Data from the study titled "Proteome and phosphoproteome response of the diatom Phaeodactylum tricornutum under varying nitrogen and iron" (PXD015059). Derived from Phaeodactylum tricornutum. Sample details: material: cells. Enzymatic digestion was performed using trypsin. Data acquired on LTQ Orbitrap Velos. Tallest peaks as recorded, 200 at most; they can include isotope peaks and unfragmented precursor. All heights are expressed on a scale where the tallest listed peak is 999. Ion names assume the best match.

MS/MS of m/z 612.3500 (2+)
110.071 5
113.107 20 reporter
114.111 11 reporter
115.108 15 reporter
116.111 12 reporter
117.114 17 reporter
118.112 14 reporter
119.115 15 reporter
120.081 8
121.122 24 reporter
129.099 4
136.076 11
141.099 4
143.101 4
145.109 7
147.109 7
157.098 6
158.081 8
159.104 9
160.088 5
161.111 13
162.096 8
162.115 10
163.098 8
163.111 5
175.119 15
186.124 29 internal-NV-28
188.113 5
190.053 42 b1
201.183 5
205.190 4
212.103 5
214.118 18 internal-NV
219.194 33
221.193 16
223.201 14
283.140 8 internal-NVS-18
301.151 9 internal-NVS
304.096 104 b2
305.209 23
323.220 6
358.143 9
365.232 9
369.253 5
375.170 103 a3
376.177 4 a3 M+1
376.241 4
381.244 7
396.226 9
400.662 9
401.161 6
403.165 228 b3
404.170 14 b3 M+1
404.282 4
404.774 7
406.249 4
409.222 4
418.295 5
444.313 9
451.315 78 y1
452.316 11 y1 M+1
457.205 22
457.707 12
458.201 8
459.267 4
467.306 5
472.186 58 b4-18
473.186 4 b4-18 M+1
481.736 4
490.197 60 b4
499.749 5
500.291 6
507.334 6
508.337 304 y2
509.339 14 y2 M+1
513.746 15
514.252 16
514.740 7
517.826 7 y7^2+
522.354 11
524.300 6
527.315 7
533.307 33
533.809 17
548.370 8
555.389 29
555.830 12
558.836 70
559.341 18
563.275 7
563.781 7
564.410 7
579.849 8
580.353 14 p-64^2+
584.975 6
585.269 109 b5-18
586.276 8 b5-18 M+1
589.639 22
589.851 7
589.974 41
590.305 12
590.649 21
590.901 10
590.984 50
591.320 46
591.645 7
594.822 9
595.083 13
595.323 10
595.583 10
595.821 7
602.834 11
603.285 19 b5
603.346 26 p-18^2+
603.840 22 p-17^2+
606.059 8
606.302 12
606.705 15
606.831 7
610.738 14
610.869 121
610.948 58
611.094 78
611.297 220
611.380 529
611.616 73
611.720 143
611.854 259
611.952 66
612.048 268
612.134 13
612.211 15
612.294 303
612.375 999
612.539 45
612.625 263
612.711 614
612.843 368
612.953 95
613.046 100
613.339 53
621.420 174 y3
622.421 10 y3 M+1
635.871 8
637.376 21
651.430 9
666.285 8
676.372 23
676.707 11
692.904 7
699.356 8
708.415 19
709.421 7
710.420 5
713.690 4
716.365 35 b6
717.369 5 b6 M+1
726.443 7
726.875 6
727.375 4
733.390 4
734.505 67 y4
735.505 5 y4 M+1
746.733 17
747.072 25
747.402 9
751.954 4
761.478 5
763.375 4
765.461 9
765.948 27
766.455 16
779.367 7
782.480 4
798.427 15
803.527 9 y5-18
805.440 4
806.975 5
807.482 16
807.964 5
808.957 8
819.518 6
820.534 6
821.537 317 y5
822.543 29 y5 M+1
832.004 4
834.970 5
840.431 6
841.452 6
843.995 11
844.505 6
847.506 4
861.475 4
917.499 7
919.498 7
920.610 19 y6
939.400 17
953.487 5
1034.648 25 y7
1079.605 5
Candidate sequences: {"(+42.01)-M(+15.99)NVSLIGK(+304.21)": "99%"}
Elemental formula: C46[13C]7H94N13[15N]O16S; Monoisotopic mass: 1222.6898 Da; Taxon: Phaeodactylum tricornutum; Measured neutral mass: 1222.685 Da; Stretches of unproven order: none